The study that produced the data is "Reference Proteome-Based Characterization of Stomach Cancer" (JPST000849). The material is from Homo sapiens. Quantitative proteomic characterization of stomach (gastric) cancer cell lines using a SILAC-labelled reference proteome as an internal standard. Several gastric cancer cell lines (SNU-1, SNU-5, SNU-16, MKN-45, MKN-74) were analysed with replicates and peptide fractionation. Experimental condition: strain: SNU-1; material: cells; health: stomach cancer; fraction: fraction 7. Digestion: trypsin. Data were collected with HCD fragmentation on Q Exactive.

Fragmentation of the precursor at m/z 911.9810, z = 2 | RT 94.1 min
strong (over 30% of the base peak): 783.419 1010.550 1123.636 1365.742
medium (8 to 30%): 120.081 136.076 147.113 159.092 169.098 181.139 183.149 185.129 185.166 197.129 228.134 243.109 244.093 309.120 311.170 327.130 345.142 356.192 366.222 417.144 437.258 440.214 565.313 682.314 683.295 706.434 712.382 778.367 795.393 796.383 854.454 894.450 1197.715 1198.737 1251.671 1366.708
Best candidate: ENTLNQLVGAAFGAAGQR(+6) (prob. 0.99)
Modified residues: a heavy SILAC label on R18; Molecular formula: C71[13C]6H125N25O26; Theoretical neutral mass: 1821.9429 Da; Mass error: +2.5 ppm; Backbone bonds with an ion: 13 of 17; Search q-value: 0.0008; Protein match: Methylmalonate-semialdehyde/malonate-semialdehyde dehydrogenase [acylating], mitochondrial (ALDH6A1, Q02252); Species: Homo sapiens; Neutral mass: 1821.947 Da
Labelled peaks: 120.081 [imm F] | 181.139 [y1] | 228.134 [internal-LN] | 243.109 [internal-NQ] | 244.093 [b2] | 327.130 [b3-H2O] | 345.142 [b3] | 356.192 [internal-LNQ] | 366.222 [y3] | 437.258 [y4] | 440.214 [b4-H2O] | 565.313 [y6] | 682.314 [b6-H2O] | 683.295 [b6-NH3] | 712.382 [y7] | 783.419 [y8] | 795.393 [b7-H2O] | 796.383 [b7-NH3] | 854.454 [y9] | 894.450 [y10-NH3] | 1010.550 [y11] | 1123.636 [y12] | 1251.671 [y13] | 1365.742 [y14]